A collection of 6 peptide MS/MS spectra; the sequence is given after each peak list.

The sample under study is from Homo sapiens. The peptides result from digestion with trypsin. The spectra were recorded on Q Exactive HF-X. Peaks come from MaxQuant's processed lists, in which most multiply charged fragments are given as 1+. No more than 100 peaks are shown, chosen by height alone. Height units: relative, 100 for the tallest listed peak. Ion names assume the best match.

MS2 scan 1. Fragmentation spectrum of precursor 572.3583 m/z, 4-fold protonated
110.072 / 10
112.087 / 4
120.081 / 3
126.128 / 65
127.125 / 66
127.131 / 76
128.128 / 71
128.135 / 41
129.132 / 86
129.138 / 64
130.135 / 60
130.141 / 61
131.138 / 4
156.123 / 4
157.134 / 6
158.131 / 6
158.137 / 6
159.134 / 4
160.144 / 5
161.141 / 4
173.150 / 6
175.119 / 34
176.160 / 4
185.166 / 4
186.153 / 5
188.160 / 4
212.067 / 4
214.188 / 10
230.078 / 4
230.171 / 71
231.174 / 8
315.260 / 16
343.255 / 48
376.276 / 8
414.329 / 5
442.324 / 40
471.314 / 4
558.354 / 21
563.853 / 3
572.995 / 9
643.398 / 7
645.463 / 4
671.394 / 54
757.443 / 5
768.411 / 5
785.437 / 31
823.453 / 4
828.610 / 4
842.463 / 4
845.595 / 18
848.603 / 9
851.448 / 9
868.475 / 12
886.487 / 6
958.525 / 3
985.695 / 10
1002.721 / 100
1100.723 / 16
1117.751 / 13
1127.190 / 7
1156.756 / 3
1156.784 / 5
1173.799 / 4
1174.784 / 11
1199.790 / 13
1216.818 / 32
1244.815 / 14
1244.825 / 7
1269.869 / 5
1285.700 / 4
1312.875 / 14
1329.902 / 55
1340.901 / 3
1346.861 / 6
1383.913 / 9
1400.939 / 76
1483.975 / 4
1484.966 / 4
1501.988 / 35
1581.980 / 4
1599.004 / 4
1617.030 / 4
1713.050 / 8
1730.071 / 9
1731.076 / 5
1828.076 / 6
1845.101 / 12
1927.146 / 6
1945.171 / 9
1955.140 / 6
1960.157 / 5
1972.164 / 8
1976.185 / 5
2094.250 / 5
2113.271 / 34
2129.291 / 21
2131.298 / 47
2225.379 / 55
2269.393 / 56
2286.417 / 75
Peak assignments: 175.119 -> y1 +R, 645.463 -> y3 +LK(+229.16), 1002.721 -> y4 +K(+229.16), 1117.751 -> y5 +D, 1216.818 -> y6 +V, 1329.902 -> y7 +L, 1400.939 -> y8 +A, 1501.988 -> y9 +T, 1730.071 -> y11 +NN, 1845.101 -> y12 +D, 343.255 -> b1 +(+229.16)-L, 442.324 -> b2 +V, 671.394 -> b4 +DN, 785.437 -> b5 +N, 886.487 -> b6 +T, 985.695 -> y4-NH3, 1100.723 -> y5-NH3, 1199.790 -> y6-NH3, 1312.875 -> y7-NH3, 1383.913 -> y8-NH3, 1483.975 -> y9-H2O, 1484.966 -> y9-NH3, 1599.004 -> y10-NH3, 1713.050 -> y11-NH3, 1828.076 -> y12-NH3, 1927.146 -> y13-NH3, 768.411 -> b5-NH3, 868.475 -> b6-H2O, 315.260 -> a1, 414.329 -> a2, 643.398 -> a4, 757.443 -> a5, 2286.417 -> parent, 230.078 -> int. DN, 828.610 -> int. K(+229.16)LK(+229.16), 112.087 -> R-NH3 immonium, 230.171 -> tag ion, 126.128 -> reporter ion, 127.125 -> reporter ion, 127.131 -> reporter ion, 128.128 -> reporter ion, 128.135 -> reporter ion, 129.132 -> reporter ion, 129.138 -> reporter ion, 130.135 -> reporter ion, 130.141 -> reporter ion, 131.138 -> reporter ion, 231.174 -> tag ion iso1, 1731.076 -> y11 iso1
Leading candidate: (+229.16)-LVDNNTALVDK(+229.16)LK(+229.16)R 99%
Residues whose order the peaks leave open: L12-K13

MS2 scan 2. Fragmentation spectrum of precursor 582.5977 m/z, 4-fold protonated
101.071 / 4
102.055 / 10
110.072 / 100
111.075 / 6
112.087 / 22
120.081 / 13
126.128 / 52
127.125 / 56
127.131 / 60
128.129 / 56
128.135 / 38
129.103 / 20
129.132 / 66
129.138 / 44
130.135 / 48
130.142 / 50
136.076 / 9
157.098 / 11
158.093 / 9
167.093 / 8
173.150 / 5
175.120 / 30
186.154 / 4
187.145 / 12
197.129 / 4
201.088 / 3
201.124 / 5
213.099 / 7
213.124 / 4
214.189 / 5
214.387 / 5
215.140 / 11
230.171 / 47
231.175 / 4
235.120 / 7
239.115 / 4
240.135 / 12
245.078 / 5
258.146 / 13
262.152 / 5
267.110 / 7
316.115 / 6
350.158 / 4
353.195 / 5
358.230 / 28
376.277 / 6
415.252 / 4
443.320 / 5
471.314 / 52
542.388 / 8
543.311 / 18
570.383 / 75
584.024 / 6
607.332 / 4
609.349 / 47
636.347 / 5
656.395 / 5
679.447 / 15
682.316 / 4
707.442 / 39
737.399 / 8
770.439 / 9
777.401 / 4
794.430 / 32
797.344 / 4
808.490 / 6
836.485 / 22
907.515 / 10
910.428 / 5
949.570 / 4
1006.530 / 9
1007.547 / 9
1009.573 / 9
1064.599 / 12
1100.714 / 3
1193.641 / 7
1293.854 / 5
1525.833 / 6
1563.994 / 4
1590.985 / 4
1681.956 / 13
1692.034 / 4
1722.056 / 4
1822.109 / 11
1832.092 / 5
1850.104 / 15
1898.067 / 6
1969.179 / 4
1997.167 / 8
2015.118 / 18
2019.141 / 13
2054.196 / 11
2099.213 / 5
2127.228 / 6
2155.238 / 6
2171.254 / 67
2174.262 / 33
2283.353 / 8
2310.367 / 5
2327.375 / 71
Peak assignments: 175.120 -> y1 +R, 636.347 -> y6, 737.399 -> y7 +T, 1006.530 -> y10 +PTA, 607.332 -> b3 +(+229.16)-TFE, 1590.985 -> b8, 1692.034 -> b9 +T, 1850.104 -> b11 +GT, 1997.167 -> b12 +F, 2054.196 -> b13 +G, 158.093 -> y1-NH3, 1832.092 -> b11-H2O, 1822.109 -> a11, 1969.179 -> a12, 2327.375 -> parent, 102.055 -> E immonium, 112.087 -> R-NH3 immonium, 120.081 -> F immonium, 230.171 -> tag ion, 126.128 -> reporter ion, 127.125 -> reporter ion, 127.131 -> reporter ion, 128.129 -> reporter ion, 128.135 -> reporter ion, 129.132 -> reporter ion, 129.138 -> reporter ion, 130.135 -> reporter ion, 130.142 -> reporter ion, 231.175 -> tag ion iso1
Leading candidate: (+229.16)-TFEK(+229.16)K(+229.16)PTATGTFGVR 90%
Residues whose order the peaks leave open: T1-E3, P6-A8, G10-T11

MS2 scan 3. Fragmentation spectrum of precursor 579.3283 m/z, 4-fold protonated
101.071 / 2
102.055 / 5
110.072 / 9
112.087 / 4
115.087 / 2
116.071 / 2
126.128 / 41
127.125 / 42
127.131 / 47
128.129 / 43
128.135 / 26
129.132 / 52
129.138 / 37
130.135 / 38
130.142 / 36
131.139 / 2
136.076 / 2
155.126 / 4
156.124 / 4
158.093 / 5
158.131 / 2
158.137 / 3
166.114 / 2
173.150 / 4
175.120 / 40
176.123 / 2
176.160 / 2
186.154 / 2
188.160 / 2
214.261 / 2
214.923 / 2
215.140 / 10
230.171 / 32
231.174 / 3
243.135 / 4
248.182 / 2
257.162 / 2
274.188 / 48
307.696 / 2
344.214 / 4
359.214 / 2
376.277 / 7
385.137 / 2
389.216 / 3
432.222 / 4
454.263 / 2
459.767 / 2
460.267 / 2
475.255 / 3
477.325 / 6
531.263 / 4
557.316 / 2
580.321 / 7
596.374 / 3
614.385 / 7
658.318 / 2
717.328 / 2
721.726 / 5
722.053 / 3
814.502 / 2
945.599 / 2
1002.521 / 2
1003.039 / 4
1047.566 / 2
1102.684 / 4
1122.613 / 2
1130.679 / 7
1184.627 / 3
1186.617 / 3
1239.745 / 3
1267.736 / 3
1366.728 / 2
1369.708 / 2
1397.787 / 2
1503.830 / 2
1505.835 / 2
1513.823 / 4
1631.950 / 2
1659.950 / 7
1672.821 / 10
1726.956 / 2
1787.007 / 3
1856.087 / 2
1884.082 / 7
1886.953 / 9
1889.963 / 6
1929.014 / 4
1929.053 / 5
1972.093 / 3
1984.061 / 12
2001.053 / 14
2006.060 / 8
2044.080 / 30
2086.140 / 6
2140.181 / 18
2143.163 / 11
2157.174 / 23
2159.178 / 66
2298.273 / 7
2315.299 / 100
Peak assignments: 175.120 -> y1 +R, 432.222 -> y4 +AAD, 459.767 -> y6²⁺ +K(+229.16)E, 1047.566 -> y7 +E, 1184.627 -> y8 +H, 1369.708 -> y10 +GQ, 1726.956 -> y11 +K(+229.16), 344.214 -> b1 +(+229.16)-N, 475.255 -> b2 +M, 945.599 -> b4 +LK(+229.16), 1130.679 -> b6 +GQ, 1267.736 -> b7 +H, 2140.181 -> b13, 158.093 -> y1-NH3, 1102.684 -> a6, 1239.745 -> a7, 101.071 -> Q immonium, 102.055 -> E immonium, 110.072 -> H immonium, 112.087 -> R-NH3 immonium, 230.171 -> tag ion, 126.128 -> reporter ion, 127.125 -> reporter ion, 127.131 -> reporter ion, 128.129 -> reporter ion, 128.135 -> reporter ion, 129.132 -> reporter ion, 129.138 -> reporter ion, 130.135 -> reporter ion, 130.142 -> reporter ion, 131.139 -> reporter ion, 176.123 -> y1 iso1, 231.174 -> tag ion iso1, 460.267 -> y6²⁺ iso1
Leading candidate: (+229.16)-NMLK(+229.16)GQHEK(+229.16)EAADR 99%
Residues whose order the peaks leave open: G5-Q6, K9-E10, A11-D13

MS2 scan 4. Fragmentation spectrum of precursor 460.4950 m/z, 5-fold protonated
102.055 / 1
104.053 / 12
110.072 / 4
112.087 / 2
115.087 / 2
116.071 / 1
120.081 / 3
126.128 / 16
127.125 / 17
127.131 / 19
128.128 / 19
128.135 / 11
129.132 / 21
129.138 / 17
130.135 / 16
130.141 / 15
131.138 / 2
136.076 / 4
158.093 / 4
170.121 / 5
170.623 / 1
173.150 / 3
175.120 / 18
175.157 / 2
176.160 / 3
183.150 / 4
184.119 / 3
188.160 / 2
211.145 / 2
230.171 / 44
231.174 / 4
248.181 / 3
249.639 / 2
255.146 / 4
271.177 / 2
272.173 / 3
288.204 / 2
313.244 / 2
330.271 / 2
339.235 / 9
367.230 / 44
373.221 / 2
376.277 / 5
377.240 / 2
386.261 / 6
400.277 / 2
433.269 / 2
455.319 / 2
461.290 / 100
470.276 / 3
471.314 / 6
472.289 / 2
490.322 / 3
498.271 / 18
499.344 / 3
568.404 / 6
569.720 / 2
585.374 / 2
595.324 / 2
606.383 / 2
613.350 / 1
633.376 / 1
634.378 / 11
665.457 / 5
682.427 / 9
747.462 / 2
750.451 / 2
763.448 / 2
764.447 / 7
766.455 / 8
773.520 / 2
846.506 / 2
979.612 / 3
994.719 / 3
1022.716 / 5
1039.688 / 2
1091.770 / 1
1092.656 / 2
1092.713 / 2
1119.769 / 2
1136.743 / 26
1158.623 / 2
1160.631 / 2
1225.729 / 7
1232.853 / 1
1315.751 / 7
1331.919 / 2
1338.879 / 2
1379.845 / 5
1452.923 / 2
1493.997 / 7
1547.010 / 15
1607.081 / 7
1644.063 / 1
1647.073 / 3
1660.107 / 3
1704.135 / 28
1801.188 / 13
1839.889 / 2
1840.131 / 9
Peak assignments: 175.120 -> y1 +R, 272.173 -> y2 +P, 373.221 -> y3 +T, 472.289 -> y4 +V, 585.374 -> y5 +L, 682.427 -> y6 +P, 1039.688 -> y7 +K(+229.16), 1136.743 -> y8 +P, 1493.997 -> y9 +K(+229.16), 1607.081 -> y10 +L, 1704.135 -> y11 +P, 1801.188 -> y12 +P, 367.230 -> b1 +(+229.16)-H, 184.119 -> b1²⁺, 498.271 -> b2 +M, 249.639 -> b2²⁺, 595.324 -> b3 +P, 158.093 -> y1-NH3, 255.146 -> y2-NH3, 339.235 -> a1, 470.276 -> a2, 183.150 -> int. PL-CO, 211.145 -> int. PL, 455.319 -> int. K(+229.16)P, 568.404 -> int. PLK(+229.16), 665.457 -> int. PPLK(+229.16), 1022.716 -> int. PLK(+229.16)PK(+229.16), 1119.769 -> int. PPLK(+229.16)PK(+229.16), 104.053 -> M immonium, 110.072 -> H immonium, 112.087 -> R-NH3 immonium, 230.171 -> tag ion, 126.128 -> reporter ion, 127.125 -> reporter ion, 127.131 -> reporter ion, 128.128 -> reporter ion, 128.135 -> reporter ion, 129.132 -> reporter ion, 129.138 -> reporter ion, 130.135 -> reporter ion, 130.141 -> reporter ion, 131.138 -> reporter ion, 231.174 -> tag ion iso1
Leading candidate: (+229.16)-HMPPLK(+229.16)PK(+229.16)PLVTPR 99%
Residues whose order the peaks leave open: none

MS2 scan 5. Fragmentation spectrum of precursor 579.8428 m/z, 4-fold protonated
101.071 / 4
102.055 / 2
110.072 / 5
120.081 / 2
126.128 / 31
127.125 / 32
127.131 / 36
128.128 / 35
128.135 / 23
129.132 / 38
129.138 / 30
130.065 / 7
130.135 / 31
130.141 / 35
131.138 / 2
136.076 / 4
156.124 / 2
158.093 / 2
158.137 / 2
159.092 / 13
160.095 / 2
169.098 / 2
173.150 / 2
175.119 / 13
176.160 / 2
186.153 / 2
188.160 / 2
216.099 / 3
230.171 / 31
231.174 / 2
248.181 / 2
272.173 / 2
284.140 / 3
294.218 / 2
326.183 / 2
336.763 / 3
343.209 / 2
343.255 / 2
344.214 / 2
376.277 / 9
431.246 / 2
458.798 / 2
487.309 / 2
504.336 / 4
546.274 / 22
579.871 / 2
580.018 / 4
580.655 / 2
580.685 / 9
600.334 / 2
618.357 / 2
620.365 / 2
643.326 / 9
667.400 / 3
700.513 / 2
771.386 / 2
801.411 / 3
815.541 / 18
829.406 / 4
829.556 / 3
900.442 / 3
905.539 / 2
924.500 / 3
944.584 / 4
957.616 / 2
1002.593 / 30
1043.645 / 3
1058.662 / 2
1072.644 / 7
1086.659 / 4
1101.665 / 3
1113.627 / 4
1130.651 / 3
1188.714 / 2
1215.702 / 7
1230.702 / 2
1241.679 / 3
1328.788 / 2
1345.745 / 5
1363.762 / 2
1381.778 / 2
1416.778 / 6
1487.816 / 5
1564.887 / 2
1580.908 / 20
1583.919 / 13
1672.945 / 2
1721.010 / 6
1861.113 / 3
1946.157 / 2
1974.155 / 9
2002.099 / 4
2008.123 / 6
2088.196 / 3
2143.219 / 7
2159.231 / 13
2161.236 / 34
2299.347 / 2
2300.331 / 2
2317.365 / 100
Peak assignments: 175.119 -> y1 +R, 343.209 -> y3 +PA, 272.173 -> y5³⁺ +K(+229.16)N, 1101.665 -> y8 +ISS, 1230.702 -> y9 +E, 1487.816 -> y11 +QE, 343.255 -> b1 +(+229.16)-L, 700.513 -> b2 +K(+229.16), 829.556 -> b3 +E, 957.616 -> b4 +Q, 1086.659 -> b5 +E, 1215.702 -> b6 +E, 1328.788 -> b7 +I, 1974.155 -> b11, 158.093 -> y1-NH3, 326.183 -> y3-NH3, 1058.662 -> a5, 1946.157 -> a11, 101.071 -> Q immonium, 102.055 -> E immonium, 230.171 -> tag ion, 126.128 -> reporter ion, 127.125 -> reporter ion, 127.131 -> reporter ion, 128.128 -> reporter ion, 128.135 -> reporter ion, 129.132 -> reporter ion, 129.138 -> reporter ion, 130.135 -> reporter ion, 130.141 -> reporter ion, 131.138 -> reporter ion, 231.174 -> tag ion iso1
Leading candidate: (+229.16)-LK(+229.16)EQEEISSK(+229.16)NPAR 90%
Residues whose order the peaks leave open: K10-N11, P12-A13

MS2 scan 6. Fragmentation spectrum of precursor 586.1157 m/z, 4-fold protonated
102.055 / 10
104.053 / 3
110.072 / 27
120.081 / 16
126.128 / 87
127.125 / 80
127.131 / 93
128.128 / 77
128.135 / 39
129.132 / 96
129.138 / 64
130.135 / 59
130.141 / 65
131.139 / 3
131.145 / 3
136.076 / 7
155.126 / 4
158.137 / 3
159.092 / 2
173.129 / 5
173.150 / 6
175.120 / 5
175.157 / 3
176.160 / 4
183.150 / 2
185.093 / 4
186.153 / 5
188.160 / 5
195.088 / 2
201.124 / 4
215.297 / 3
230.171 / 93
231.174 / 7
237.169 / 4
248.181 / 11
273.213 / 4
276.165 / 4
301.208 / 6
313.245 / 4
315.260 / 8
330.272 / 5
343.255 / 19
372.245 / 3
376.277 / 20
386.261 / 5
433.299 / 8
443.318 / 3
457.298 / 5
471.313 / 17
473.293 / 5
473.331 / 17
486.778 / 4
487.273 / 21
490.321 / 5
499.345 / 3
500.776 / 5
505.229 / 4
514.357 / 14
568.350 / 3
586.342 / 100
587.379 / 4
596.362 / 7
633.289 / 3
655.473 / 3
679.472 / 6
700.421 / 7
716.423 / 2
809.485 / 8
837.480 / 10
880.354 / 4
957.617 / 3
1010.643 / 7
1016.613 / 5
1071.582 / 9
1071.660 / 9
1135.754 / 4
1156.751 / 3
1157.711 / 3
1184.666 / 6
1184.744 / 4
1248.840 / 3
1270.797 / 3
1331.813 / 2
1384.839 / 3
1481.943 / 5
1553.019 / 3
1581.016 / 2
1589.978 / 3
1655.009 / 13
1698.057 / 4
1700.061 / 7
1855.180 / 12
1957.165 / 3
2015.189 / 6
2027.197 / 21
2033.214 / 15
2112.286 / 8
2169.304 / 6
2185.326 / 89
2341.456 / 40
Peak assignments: 376.277 -> y1 +K(+229.16), 433.299 -> y2 +G, 596.362 -> y3 +Y, 1010.643 -> y5 +GK(+229.16), 1157.711 -> y6 +F, 1270.797 -> y7 +L, 1384.839 -> y8 +N, 1855.180 -> y10 +LK(+229.16), 301.208 -> b1 +(+229.16)-A, 372.245 -> b2 +A, 487.273 -> b3 +D, 957.617 -> b5 +LK(+229.16), 1071.660 -> b6 +N, 1184.744 -> b7 +L, 1331.813 -> b8 +F, 273.213 -> a1, 1156.751 -> a7, 2341.456 -> parent, 120.081 -> F immonium, 136.076 -> Y immonium, 230.171 -> tag ion, 126.128 -> reporter ion, 127.125 -> reporter ion, 127.131 -> reporter ion, 128.128 -> reporter ion, 128.135 -> reporter ion, 129.132 -> reporter ion, 129.138 -> reporter ion, 130.135 -> reporter ion, 130.141 -> reporter ion, 131.139 -> reporter ion, 131.145 -> reporter ion, 231.174 -> tag ion iso1
Leading candidate: (+229.16)-AADLK(+229.16)NLFGK(+229.16)YGK(+229.16) 99%
Residues whose order the peaks leave open: L4-K5, G9-K10